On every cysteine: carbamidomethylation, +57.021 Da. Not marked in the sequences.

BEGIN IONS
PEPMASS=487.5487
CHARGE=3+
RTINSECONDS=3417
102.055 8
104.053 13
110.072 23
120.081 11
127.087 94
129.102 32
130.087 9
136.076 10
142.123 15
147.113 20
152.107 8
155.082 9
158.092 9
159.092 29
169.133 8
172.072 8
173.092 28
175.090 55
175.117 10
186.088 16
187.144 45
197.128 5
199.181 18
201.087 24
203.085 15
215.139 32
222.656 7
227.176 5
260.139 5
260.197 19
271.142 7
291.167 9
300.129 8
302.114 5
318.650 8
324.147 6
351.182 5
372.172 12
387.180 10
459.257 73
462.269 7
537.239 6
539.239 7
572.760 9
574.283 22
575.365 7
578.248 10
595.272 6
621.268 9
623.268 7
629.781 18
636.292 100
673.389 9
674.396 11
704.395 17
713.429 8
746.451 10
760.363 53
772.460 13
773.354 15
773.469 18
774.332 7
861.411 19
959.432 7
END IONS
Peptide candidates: {"AMNANWHPGCFR": "very strong, 99%"}
Mods: only the fixed ones
Calculated mass: 1459.6238 Da
Precursor error: +0.4 ppm
Explained intensity: 32%
Organism: Mus musculus
Observed mass: 1459.624 Da
Order taken from the database: A1-M2, G9-F11
What each peak is:
175.117  y1+
539.239  y4+
636.292  y5+
318.650  y5++
773.354  y6+
387.180  y6++
959.432  y7+
537.239  y8++
572.760  y9++
629.781  y10++
203.085  b2+
158.092  y1-NH3+
621.268  y10-NH3++
175.090  a2+
300.129  internal NAN
104.053  immonium M
110.072  immonium H
120.081  immonium F
159.092  immonium W
Apparently also in the isolation window: LTWDPASGK, 2+, precursor 487.75. Ions: y1+ 147.113, b2+ 215.139, y3+ 291.167, y5+ 459.257, y6+ 574.283, y7+ 760.363, y8+ 861.411

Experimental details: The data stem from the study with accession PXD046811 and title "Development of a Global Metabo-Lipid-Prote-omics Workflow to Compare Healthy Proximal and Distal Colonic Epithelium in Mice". Species of origin: Mus musculus. Conditions of this sample: genotype: wild type; health: healthy. Protein cleavage by trypsin. MS instrument: Q Exactive HF-X | fragmentation: HCD.